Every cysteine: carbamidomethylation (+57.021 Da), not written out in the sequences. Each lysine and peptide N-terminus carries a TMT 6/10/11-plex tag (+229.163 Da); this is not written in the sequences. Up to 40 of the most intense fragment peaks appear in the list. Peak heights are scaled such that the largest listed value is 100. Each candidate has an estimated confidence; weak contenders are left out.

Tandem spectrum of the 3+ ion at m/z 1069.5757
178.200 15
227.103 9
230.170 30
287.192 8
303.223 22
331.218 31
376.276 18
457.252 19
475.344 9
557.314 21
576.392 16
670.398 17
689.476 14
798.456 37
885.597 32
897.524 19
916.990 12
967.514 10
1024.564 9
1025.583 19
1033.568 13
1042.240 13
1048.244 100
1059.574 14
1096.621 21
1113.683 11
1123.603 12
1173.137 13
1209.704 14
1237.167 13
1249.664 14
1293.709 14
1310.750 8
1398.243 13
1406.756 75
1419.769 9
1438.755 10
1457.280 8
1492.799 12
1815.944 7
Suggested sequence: TPEIQVQALTGPNQGITEILM(+15.99)NRPNAR
Assignment confidence: probable, 90%
Next best: none
Modified residues: oxidation on M21
Molecular formula: C134[13C]4H233N40[15N]O44S
Theoretical neutral mass: 3205.7080 Da
Bonds covered: 10 of 26
From protein: Enoyl-CoA hydratase domain-containing protein 2, mitochondrial (Echdc2, Q3TLP5)
Residues: 31-57
Species: Mus musculus
Fragment annotation:
- 1048.244: precursor-CH4SO^3
- 1406.756: y(26)-CH4SO^2
- 798.456: b(5)
- 331.218: b(1)
- 230.170: whole tag
- 303.223: a(1)
- 1096.621: b(8)
- 557.314: b(3)
- 457.252: y(4)
- 1025.583: b(7)
- 897.524: b(6)
- 670.398: b(4)
- 1209.704: b(9)
- 1438.755: y(26)^2
- 1310.750: b(10)

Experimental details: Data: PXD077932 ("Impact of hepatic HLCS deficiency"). The sample analysed here came from Mus musculus. Conditions of this sample: run type: fraction series; material: liver; genotype: Hlcs floxed; time: 24 h fasted; tmt mix: eGFP-injected control and iCre-injected Hlcs liver knockout; fraction: 6. For digestion, trypsin was used. Spectra were recorded on Orbitrap Fusion Lumos using HCD fragmentation.